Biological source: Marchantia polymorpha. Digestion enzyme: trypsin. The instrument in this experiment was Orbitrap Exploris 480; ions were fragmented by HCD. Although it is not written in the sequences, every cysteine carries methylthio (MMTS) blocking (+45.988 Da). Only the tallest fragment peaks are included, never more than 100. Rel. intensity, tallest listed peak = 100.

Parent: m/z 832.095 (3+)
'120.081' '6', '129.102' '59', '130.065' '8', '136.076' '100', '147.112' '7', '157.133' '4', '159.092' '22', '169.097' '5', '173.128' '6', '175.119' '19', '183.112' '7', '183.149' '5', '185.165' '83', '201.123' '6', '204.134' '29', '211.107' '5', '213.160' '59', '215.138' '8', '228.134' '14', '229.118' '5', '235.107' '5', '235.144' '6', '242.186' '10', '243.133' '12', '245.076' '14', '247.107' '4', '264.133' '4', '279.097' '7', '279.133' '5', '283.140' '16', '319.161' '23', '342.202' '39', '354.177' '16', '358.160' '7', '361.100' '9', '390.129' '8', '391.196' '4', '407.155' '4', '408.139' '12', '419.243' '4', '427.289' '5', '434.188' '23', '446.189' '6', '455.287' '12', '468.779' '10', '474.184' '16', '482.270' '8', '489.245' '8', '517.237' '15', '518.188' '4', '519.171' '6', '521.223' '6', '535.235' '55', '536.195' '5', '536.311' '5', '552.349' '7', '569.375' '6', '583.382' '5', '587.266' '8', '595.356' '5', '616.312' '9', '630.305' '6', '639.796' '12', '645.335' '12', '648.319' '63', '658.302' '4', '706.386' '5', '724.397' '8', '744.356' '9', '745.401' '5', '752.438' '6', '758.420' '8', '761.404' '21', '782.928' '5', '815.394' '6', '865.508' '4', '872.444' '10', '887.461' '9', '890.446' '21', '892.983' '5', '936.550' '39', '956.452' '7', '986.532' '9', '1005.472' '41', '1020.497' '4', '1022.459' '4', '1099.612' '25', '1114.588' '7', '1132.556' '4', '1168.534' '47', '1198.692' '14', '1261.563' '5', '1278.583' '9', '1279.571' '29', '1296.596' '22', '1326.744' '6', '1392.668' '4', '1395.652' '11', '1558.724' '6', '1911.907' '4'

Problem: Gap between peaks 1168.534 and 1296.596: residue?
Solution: Gap 128.062: glutamine (Q), residue mass 128.059.

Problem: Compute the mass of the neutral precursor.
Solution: The value is 2493.263 Da, the product of (m/z − 1.00728) and 3.

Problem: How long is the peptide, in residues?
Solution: 22 residues long.

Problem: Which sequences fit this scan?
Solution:
1) VLELKPGQAYVQYDEILTDDGK 99%

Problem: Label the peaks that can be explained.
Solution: 147.112 y1, 204.134 y2, 319.161 y3, 434.188 y4, 535.235 y5, 648.319 y6, 761.404 y7, 890.446 y8, 1005.472 y9, 1168.534 y10, 1296.596 y11, 1395.652 y12, 1558.724 y13, 1911.907 y17, 956.452 y17++, 1020.497 y18++, 213.160 b2, 342.202 b3, 455.287 b4, 583.382 b5, 865.508 b8, 936.550 b9, 468.779 b9++, 1099.612 b10, 1198.692 b11, 1326.744 b12, 745.401 b13++, 129.102 y1-H2O, 630.305 y6-H2O, 1278.583 y11-H2O, 1279.571 y11-NH3, 639.796 y11-H2O++, 1132.556 y20-H2O++, 185.165 a2, 427.289 a4, 215.138 LT internal, 228.134 VQ internal, 235.107 AY internal, 242.186 LK internal, 243.133 LE internal, 245.076 DE internal, 279.097 YD internal, 283.140 PGQ internal, 354.177 PGQA internal, 358.160 DEI internal, 390.129 YDE-H2O internal, 391.196 YVQ internal, 407.155 QYD internal, 408.139 YDE internal, 517.237 PGQAY internal, 521.223 YDEI internal, 536.195 QYDE internal, 616.312 PGQAYV internal, 136.076 immonium Y

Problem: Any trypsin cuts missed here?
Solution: Count: 0.

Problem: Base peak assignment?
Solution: At m/z 136.076: immonium Y, corresponding to the immonium ion of tyrosine.

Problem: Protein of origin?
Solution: Agenet domain-containing protein (AXG93_3893s1370, A0A176WAB5), residues 699 to 720; it is shared, with other genes numbering 1.